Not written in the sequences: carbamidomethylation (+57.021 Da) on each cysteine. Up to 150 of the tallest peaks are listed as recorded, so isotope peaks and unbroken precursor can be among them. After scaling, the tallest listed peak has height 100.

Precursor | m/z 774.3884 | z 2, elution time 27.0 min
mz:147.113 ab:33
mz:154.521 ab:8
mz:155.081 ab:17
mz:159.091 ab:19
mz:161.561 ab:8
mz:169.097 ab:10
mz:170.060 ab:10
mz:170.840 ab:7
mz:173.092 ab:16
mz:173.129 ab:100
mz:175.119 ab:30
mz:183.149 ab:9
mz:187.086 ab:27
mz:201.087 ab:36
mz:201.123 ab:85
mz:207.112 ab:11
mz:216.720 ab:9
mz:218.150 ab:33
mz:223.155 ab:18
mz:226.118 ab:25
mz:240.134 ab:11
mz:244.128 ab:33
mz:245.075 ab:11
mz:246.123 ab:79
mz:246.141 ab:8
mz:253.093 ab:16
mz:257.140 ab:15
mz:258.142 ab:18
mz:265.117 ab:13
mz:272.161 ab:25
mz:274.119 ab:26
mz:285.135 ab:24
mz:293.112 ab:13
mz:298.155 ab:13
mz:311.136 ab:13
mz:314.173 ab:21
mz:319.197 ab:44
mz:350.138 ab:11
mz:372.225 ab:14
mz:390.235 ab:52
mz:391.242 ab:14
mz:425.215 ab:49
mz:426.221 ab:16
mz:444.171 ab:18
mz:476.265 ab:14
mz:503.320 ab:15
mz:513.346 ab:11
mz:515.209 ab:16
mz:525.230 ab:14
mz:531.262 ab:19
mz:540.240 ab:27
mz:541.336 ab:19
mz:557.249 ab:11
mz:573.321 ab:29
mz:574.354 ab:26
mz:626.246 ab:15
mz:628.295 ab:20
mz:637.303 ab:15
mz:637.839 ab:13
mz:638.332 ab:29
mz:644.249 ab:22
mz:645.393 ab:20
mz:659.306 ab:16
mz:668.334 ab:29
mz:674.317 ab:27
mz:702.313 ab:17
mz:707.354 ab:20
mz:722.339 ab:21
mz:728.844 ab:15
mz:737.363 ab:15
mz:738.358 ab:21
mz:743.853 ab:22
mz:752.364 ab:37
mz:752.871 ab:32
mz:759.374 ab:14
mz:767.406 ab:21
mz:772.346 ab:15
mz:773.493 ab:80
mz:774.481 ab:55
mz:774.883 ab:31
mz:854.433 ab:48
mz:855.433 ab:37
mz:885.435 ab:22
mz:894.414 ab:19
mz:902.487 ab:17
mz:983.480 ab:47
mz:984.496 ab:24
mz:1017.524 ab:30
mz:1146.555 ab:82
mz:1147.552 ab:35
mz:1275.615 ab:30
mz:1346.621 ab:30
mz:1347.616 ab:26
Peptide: SWKEDEQAAIATAK, 98%
Mods: none
Elemental formula: C67H106N18O24
Precursor error: -0.3 ppm
Matched intensity: 31%
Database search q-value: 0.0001
Protein match: E2 ubiquitin-conjugating enzyme (MMYC01_202084, A0A175WBM8)
Peak annotations: 201.123 (y(2)-17), 1146.555 (y(11)), 246.123 (a(2)), 390.235 (y(4)), 319.197 (y(3)), 1147.552 (y(11) isotope), 218.150 (y(2)), 147.113 (y(1)), 244.128 (int(ATA)), 1017.524 (y(10)), 574.354 (y(6)), 274.119 (b(2)), 226.118 (int(ATA-18)), 645.393 (y(7)), 531.262 (b(4)), 159.091 (imm(W)), 444.171 (int(DEQA)), 902.487 (y(9)), 503.320 (y(5)), 372.225 (y(4)-18), 391.242 (y(4) isotope), 637.839 (y(12)^2)

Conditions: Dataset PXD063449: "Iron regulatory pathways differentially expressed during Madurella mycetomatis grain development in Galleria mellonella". The sample comes from Madurella mycetomatis. The sample: strain: MM55; material: mycelia; treatment: iron limitation; time: 7 days; medium: iron-deplete yeast nitrogen base with glucose and glutamine, pH 6.5; extract: SDS lysate, FASP tryptic digest. The digesting enzyme was trypsin. The measurements used Q Exactive as the mass spectrometer and HCD for fragmentation.